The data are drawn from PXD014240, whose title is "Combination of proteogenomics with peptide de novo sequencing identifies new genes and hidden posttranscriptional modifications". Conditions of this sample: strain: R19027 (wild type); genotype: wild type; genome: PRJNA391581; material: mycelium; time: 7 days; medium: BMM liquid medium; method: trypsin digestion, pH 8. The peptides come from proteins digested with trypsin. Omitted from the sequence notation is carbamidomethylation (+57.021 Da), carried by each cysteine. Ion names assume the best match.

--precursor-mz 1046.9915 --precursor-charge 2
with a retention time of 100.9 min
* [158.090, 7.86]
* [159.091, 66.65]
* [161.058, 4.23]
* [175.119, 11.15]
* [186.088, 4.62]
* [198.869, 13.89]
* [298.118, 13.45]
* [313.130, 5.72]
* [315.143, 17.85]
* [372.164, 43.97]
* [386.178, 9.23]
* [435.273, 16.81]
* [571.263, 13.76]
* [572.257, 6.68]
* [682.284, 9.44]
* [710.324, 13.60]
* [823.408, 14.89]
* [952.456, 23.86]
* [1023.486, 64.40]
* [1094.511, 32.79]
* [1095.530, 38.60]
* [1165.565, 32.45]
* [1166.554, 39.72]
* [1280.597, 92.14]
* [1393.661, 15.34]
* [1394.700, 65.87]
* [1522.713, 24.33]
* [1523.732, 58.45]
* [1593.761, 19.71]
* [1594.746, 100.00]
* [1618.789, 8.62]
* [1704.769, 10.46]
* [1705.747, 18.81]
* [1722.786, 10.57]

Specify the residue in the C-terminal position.
R, that is, arginine.

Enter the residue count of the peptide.
18 residues.

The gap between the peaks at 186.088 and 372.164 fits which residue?
The step is 186.076; tryptophan (W) has residue mass 186.079 and matches it.

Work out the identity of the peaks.
175.12 y1 +R, 435.27 y3 +FL, 710.32 y5 +CD, 823.41 y6 +L, 952.46 y7 +E, 1023.49 y8 +A, 1094.51 y9 +A, 1165.57 y10 +A, 1280.60 y11 +D, 1393.66 y12 +I, 1522.71 y13 +E, 1593.76 y14 +A, 186.09 b2 +NA, 372.16 b3 +W, 571.26 b5 +QA, 1704.77 y15-NH3, 682.28 b6-H2O, 158.09 a2, 315.14 int WQ, 159.09 W immonium

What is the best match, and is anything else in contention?
NAWQAEIDAAAELCDFLR
Confidence: near certain

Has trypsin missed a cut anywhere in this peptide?
There are none.